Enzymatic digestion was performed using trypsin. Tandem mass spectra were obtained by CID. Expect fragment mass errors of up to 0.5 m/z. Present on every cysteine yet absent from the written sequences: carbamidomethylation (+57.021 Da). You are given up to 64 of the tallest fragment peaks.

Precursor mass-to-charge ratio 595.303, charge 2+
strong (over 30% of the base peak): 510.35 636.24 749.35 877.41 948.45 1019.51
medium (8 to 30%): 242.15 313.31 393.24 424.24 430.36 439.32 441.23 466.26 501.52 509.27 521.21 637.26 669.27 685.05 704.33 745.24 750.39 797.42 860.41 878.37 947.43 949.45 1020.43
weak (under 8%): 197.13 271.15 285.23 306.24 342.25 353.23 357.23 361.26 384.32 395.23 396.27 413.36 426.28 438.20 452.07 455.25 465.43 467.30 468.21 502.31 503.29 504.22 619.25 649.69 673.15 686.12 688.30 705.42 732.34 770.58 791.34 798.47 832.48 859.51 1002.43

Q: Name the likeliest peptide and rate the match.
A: VAAAQLDQSMR, probability 0.99

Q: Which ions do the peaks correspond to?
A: {"y2": 306.24, "y3": 393.24, "y4": 521.21, "y5": 636.24, "y6": 749.35, "y7": 877.41, "y7²⁺": 439.32, "y8": 948.45, "y9": 1019.51, "y9²⁺": 510.35, "b3": 242.15, "b4": 313.31, "b5": 441.23, "b7": 669.27, "b8": 797.42, "y4-NH3": 504.22, "y5-NH3": 619.25, "y6-NH3": 732.34, "y7-NH3": 860.41, "y7-H2O²⁺": 430.36, "y9-NH3": 1002.43, "b5-NH3": 424.24, "a4": 285.23, "y5 iso1": 637.26, "y6 iso1": 750.39, "b8 iso1": 798.47, "y7 iso1": 878.37, "y8 iso1": 949.45, "y9 iso1": 1020.43}